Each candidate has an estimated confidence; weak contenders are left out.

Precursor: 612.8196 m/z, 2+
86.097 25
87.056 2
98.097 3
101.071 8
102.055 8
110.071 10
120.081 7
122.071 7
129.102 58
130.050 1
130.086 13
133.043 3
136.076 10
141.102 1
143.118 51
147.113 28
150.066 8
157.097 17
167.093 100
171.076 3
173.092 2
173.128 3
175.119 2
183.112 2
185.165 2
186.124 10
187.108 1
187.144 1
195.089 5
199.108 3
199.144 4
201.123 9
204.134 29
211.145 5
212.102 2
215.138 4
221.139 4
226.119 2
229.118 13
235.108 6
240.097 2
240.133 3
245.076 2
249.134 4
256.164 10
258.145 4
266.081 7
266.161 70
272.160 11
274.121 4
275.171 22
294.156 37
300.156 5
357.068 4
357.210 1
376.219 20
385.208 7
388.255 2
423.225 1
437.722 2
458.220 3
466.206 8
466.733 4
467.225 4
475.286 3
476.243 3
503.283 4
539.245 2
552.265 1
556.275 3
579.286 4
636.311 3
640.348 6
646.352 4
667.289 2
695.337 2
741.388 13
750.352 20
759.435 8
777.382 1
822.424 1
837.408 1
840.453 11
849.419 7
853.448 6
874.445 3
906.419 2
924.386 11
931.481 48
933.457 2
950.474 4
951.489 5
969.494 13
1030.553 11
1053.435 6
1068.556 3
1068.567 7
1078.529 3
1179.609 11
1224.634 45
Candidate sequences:
* [Carbamidomethyl]-HVGDLGNVTAGK, 0.45
* H[Carbamidomethyl]VGDLGNVTAGK, 0.40
Source protein: Superoxide dismutase [Cu-Zn] (Sod1, P08228)
Location: 81-92
Marked peaks (first sequence): Imm-L/I (86.097), Imm-N (87.056), Imm-H (110.071), y1-H2O (129.102), y1-NH3 (130.086), y1 (147.113), internal VG (157.097), a1 (167.093), internal TA (173.092), internal VT-CO (173.128), internal VT-H2O (183.112), y2-H2O (186.124), y2-NH3 (187.108), b1 (195.089), internal VT (201.123), y2 (204.134), internal DL (229.118), y3-NH3 (258.145), a2 (266.161), internal VTA (272.160), y3 (275.171), b2 (294.156), y4 (376.219), internal VGDL (385.208), b4 (466.206), b9-H2O^2 (466.733), b9-NH3^2 (467.225), y5 (475.286), b5 (579.286), b6 (636.311), y7 (646.352), b7 (750.352), y8 (759.435), b8 (849.419), y10 (931.481), b9 (950.474), y11 (1030.553), b11 (1078.529), p (1224.634)

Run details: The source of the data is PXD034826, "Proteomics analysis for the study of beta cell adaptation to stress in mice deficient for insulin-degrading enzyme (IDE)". The analysed material came from Mus musculus. The sample: strain: NOD; material: pancreatic islets. Digestion protease: trypsin. Instrument for these spectra: timsTOF. Fragments with a clear isotope pattern were recalculated as singly charged ions.